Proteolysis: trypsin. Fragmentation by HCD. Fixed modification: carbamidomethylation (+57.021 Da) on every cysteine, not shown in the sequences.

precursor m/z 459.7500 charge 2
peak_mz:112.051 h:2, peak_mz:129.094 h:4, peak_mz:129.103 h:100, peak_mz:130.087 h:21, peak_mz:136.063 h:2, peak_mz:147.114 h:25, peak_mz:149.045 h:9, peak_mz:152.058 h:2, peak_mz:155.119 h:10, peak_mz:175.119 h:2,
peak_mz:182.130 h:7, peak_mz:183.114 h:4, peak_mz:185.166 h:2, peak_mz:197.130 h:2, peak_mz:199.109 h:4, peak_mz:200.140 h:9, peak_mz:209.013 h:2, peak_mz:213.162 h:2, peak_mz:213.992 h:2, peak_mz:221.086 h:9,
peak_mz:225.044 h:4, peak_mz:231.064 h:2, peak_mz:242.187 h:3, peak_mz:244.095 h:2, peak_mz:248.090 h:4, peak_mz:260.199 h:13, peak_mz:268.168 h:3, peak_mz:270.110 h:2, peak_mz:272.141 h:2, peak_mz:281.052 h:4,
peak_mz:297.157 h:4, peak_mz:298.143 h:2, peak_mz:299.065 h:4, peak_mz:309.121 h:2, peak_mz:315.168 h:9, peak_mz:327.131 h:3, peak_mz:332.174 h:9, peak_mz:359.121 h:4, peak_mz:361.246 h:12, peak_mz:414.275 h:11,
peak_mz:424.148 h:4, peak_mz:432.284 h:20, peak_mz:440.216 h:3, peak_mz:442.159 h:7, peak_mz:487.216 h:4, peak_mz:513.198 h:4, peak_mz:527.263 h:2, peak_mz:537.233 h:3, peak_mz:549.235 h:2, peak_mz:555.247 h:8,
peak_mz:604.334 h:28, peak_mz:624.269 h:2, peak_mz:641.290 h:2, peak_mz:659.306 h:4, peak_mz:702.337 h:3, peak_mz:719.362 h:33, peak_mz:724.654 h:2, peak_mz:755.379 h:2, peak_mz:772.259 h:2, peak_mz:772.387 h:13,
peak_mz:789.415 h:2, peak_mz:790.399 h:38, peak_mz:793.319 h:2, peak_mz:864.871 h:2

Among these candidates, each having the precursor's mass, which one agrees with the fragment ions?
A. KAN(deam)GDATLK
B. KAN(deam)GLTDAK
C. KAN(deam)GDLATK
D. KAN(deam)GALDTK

A (KAN(deam)GDATLK).

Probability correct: 99%
Fragment assignments:
* 129.103 = y1-H2O+
* 130.087 = y1-NH3+
* 147.114 = y1+
* 182.130 = b2-H2O+
* 183.114 = b2-NH3+
* 200.140 = b2+
* 242.187 = y2-H2O+
* 244.095 = int. AN(deam)G
* 260.199 = y2+
* 297.157 = b3-H2O+
* 298.143 = b3-NH3+
* 315.168 = b3+
* 359.121 = int. AN(deam)GD
* 361.246 = y3+
* 414.275 = y4-H2O+
* 432.284 = y4+
* 487.216 = b5+
* 604.334 = y6+
* 641.290 = b7-H2O+
* 659.306 = b7+
* 702.337 = y7-NH3+
* 719.362 = y7+
* 772.387 = b8+
* 790.399 = y8+